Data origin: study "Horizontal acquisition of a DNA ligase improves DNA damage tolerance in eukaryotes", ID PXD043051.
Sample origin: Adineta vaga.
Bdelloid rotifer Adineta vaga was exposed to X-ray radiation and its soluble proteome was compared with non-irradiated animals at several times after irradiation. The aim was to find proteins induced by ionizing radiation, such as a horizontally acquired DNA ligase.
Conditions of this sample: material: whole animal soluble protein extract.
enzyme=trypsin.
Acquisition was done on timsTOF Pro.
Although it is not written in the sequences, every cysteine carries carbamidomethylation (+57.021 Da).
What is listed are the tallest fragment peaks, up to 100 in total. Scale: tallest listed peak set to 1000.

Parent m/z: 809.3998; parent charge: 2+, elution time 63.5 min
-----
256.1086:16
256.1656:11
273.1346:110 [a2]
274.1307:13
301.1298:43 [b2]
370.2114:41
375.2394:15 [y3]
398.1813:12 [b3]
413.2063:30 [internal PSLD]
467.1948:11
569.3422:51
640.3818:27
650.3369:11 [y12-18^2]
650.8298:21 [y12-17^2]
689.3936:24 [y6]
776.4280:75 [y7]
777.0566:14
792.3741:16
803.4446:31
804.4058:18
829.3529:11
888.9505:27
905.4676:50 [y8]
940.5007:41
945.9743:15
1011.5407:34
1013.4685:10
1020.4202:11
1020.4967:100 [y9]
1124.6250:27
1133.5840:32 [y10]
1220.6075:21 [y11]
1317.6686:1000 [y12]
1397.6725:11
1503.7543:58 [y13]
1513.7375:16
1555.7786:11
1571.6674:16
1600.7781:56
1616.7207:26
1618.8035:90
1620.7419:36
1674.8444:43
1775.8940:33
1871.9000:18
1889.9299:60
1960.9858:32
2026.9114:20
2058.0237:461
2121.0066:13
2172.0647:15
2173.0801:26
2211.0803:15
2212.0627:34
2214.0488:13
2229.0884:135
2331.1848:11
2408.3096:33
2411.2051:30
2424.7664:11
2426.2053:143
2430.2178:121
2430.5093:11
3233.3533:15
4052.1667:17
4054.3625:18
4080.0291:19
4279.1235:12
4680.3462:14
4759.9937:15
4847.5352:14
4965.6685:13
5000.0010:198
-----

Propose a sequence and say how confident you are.
NWPSLDESNSISIR (confidence 99%)

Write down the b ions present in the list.
b2 and b3.

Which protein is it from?
Exportin-2 (BJG266_LOCUS11718, A0A814B4V5, Adineta steineri), residues 151 to 164 (other genes whose proteins hold it: 7).

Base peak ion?
m/z 1317.6686 is y12: the last 12 residues (PSLDESNSISIR), charge 1+.